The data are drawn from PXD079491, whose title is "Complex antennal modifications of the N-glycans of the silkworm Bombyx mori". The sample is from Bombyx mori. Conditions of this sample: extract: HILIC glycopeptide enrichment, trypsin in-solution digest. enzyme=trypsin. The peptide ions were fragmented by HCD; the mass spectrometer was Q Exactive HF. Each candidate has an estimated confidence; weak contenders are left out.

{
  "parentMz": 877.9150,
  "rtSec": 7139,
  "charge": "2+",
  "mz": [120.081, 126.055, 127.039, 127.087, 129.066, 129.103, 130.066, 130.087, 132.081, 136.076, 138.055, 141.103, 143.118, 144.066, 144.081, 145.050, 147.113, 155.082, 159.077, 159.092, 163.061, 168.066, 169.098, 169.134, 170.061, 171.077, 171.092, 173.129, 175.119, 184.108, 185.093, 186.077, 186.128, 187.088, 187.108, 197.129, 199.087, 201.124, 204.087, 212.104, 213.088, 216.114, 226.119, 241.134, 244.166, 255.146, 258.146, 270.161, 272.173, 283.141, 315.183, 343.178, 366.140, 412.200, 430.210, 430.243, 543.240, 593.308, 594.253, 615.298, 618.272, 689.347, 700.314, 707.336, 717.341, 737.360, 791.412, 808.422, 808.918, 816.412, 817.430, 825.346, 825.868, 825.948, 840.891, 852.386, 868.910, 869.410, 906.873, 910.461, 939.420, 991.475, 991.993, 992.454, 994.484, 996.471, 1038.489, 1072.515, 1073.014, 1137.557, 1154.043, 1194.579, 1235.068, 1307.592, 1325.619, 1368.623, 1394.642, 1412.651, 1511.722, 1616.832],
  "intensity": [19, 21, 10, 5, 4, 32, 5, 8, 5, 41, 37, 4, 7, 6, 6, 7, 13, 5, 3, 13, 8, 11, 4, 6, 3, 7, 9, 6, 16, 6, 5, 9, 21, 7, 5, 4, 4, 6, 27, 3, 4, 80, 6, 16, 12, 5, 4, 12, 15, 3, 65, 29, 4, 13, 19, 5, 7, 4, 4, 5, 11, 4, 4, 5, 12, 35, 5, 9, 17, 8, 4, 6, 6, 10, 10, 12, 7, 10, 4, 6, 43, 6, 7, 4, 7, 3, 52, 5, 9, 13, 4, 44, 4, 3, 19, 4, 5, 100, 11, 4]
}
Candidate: [Carbamidomethyl]-WVSMGVVSDGSYGTPR (80%); alternatively anything else (20%)
Fragment matches:
136.076,Imm-Y
159.077,internal GT
159.092,Imm-W
169.098,internal VS-H2O
175.119,y1+
187.108,internal VS
216.114,a1+
255.146,y2-NH3+
272.173,y2+
315.183,a2+
343.178,b2+
412.200,b3-H2O+
430.210,b3+
430.243,y4+
543.240,b4-H2O+
593.308,y5+
618.272,b5+
689.347,a6+
717.341,b6+
737.360,y7+
816.412,b7+
852.386,y8+
868.910,p-H2O++
869.410,p-H2O++ iso1
939.420,y9+
1038.489,y10+
1137.557,y11+
1194.579,y12+
1325.619,y13+
1394.642,y14-H2O+
1412.651,y14+
1511.722,y15+